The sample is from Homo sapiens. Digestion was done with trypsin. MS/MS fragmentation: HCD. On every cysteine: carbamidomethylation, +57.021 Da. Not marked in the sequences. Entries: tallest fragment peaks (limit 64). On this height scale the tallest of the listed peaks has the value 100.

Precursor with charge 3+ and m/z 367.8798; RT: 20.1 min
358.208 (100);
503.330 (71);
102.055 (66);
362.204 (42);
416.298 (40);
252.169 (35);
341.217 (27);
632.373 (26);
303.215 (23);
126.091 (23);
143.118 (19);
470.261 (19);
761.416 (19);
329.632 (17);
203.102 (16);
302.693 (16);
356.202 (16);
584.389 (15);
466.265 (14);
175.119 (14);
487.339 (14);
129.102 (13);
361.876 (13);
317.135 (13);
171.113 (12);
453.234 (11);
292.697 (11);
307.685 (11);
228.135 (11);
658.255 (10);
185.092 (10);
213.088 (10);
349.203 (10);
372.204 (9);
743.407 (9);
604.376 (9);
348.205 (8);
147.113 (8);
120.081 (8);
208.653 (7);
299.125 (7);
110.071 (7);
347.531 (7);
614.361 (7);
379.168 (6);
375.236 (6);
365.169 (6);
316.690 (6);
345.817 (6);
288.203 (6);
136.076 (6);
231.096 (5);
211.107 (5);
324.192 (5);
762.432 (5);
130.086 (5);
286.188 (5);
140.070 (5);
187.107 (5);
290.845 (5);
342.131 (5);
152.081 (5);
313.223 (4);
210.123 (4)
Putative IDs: {"(+42.01)-KGIEESLRK": "almost certain, 99%"}
Chemical formula: C47H84N14O16
Calculated mass: 1100.6190 Da
Explained intensity: 57%
Bond coverage: 8 of 8
Protein: Hydroxyacyl-coenzyme A dehydrogenase, mitochondrial (HADH, Q16836)
Location: 68-76
Species: Homo sapiens
Observed mass: 1100.618 Da
Order not fixed by the main ion series: none
Identified fragments:
  102.055 imm. E
  129.102 y1-H2O
  130.086 y1-NH3
  143.118 a1
  147.113 y1
  171.113 b1
  208.653 y3²⁺
  210.123 b2-H2O
  211.107 b2-NH3
  228.135 b2
  252.169 y4²⁺
  286.188 y2-NH3
  303.215 y2
  307.685 y5-H2O²⁺
  313.223 a3
  316.690 y5²⁺
  324.192 b3-NH3
  341.217 b3
  361.876 precursor-H2O³⁺
  362.204 precursor-NH3³⁺
  372.204 y6-H2O²⁺
  416.298 y3
  453.234 b4-NH3
  466.265 y8²⁺
  470.261 b4
  503.330 y4
  614.361 y5-H2O
  632.373 y5
  743.407 y6-H2O
  761.416 y6